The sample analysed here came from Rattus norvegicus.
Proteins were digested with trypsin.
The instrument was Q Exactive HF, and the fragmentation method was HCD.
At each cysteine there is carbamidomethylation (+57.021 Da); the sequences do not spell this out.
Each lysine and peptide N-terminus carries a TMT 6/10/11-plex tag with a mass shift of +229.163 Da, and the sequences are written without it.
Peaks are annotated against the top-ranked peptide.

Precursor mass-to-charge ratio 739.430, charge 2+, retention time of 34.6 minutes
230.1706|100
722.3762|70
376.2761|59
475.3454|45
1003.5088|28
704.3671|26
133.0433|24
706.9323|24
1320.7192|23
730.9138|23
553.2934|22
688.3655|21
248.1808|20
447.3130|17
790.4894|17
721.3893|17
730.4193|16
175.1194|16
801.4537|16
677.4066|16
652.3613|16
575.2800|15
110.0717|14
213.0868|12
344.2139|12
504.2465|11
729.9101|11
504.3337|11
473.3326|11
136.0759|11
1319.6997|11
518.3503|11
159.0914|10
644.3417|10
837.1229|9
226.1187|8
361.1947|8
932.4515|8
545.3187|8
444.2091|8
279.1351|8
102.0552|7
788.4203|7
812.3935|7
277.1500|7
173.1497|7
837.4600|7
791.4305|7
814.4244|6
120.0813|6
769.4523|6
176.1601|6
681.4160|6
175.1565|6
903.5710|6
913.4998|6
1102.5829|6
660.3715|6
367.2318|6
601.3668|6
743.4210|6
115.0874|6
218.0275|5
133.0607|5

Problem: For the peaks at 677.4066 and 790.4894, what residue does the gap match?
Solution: Peak-to-peak difference 113.0828; matches leucine or isoleucine (L/I), residue mass 113.0841.

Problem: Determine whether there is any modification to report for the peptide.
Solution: Nope.

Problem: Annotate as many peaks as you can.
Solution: y1 +K at 376.28; y2 +V at 475.35; y4 +SD at 677.41; y5 +I at 790.49; y6 +I at 903.57; b1 +N at 344.21; b2 +C at 504.25; b3 +A at 575.28; b4 +I at 688.37; b5 +I at 801.45; b7 +SD at 1003.51; b8 +V at 1102.58; y4-NH3 at 660.37; p-H2O^2 at 730.42; p-NH3^2 at 730.91; imm. C(cam) at 133.04; intact tag at 230.17

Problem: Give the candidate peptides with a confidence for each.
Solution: NCAIISDVK [0.99]

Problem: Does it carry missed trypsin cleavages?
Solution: None present.

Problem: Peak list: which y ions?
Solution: y1, y2, y4, y5 and y6.